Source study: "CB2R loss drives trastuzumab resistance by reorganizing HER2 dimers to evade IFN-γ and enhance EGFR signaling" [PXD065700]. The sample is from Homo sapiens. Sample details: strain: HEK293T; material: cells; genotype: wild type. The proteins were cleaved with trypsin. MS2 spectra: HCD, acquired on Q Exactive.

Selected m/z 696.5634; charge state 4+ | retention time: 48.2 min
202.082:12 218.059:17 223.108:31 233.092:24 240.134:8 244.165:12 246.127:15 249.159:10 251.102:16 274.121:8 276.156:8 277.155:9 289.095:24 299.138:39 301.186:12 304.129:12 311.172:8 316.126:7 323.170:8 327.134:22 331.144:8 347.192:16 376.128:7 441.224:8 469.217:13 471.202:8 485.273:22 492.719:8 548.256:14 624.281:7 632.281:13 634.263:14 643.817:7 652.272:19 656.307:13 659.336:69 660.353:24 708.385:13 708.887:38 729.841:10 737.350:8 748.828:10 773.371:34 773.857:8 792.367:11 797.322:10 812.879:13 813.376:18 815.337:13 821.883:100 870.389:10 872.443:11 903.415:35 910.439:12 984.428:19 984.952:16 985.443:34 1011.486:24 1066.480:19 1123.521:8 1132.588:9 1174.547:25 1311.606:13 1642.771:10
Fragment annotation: 276.156: y2, 347.192: y3, 659.336: y6, 773.371: y7, 910.439: y8, 1011.486: y9, 1174.547: y10, 1311.606: y11, 656.307: y11++, 729.841: y12++, 1642.771: y14, 821.883: y14++, 548.256: y14+++, 903.415: y15++, 984.952: y16++, 1066.480: y17++, 251.102: b2, 652.272: b6, 815.337: b7, 812.879: y14-H2O++, 813.376: y14-NH3++, 233.092: b2-H2O, 304.129: b3-H2O, 634.263: b6-H2O, 797.322: b7-H2O, 223.108: a2, 624.281: a6, 218.059: internal GC[Carbamidomethyl], 246.127: internal C[Carbamidomethyl]I-CO, 249.159: internal IY-CO, 274.121: internal C[Carbamidomethyl]I, 277.155: internal IY, 289.095: internal AGC[Carbamidomethyl], 299.138: internal YY-CO, 327.134: internal YY, 331.144: internal GC[Carbamidomethyl]I, 376.128: internal SAGC[Carbamidomethyl], 469.217: internal PSFH, 632.281: internal PSFHY
Peptide candidates: {"YSAGC[Carbamidomethyl]IYYYPSFHYTHNPSQAEK": 0.99}
Molecular formula: C128H171N31O38S
Monoisotopic mass: 2782.2122 Da
Mass error: +4.4 ppm
Backbone bonds with an ion: 14 of 22
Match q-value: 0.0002
From protein: Protein transport protein Sec24B (SEC24B, O95487)
Protein's organism: Homo sapiens
Stretches of unproven order: Y1-S2, A3-I6, P10-S11, P18-Q20, E22-K23